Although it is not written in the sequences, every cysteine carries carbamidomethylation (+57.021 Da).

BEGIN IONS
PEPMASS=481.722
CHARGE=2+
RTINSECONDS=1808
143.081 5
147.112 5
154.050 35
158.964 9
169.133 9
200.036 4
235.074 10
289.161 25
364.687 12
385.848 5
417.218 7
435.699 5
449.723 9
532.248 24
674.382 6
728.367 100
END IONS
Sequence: SM[Oxidation]PVQDGGR, probability 0.90
Modified residues: oxidation on M2 | Calculated mass: 961.4287 Da | Explained intensity: 67% | Order not fixed by the main ion series: S1-M2, P3-V4, Q5-D6, G7-R9
Labelled peaks: b2+ at 235.074; y3+ at 289.161; y7++ at 364.687; parent-CH4SO++ at 449.723; y5+ at 532.248; y7+ at 728.367

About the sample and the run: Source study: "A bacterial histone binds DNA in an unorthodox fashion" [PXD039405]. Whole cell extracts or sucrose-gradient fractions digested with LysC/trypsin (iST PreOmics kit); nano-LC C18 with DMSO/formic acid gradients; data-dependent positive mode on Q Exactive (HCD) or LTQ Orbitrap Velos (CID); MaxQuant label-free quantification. Experimental condition: organism: Bdellovibrio bacteriovorus; material: cells; extract: whole cell extract; method: Q Exactive, HCD, 120 min gradient. The digestion used trypsin. Fragmentation mode: HCD.